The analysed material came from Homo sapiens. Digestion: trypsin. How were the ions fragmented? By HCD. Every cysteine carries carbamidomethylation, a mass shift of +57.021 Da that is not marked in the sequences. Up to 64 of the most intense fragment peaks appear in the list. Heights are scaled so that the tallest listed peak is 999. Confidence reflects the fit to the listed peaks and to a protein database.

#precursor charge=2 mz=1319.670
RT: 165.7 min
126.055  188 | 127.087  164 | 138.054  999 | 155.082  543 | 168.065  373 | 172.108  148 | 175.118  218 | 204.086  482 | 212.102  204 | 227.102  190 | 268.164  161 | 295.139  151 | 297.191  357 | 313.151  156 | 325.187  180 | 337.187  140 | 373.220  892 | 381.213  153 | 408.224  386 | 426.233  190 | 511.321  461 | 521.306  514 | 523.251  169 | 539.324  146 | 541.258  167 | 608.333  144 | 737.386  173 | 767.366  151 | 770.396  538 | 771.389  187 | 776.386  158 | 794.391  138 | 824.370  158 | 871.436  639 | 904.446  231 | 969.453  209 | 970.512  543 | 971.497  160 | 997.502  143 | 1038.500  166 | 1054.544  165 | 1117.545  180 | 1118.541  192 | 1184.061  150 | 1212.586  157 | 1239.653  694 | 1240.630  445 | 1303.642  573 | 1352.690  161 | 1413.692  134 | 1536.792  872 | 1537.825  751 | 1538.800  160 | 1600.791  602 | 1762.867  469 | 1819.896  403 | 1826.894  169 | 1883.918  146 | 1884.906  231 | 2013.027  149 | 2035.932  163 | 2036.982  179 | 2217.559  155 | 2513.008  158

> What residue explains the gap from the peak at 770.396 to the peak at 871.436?
For a gap of 101.040, the match is threonine (T), with residue mass 101.048.

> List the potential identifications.
LTGPGLSEGPEPSISVM[Oxidation]VTGGPWPTR
Conf.: 0.99

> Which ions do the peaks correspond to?
175.118	y1
373.220	y3
770.396	y7
871.436	y8
970.512	y9
1117.545	y10
1303.642	y12
1600.791	y15
1826.894	y17
1883.918	y18
1212.586	y24 2+
426.233	b5
539.324	b6
1038.500	b11
408.224	b5-H2O
521.306	b6-H2O
608.333	b7-H2O
737.386	b8-H2O
794.391	b9-H2O
511.321	a6
212.102	int(GPG)
268.164	int(PGL)
313.151	int(TGPG)
325.187	int(GPGL)
541.258	int(PGLSEG)
1118.541	y10 13C

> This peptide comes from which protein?
Marginal zone B- and B1-cell-specific protein (MZB1, Q8WU39), residues 113 to 138.

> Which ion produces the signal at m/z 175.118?
Ion: y1. m/z: 175.118. Corresponds to the last residue (R), charge 1+.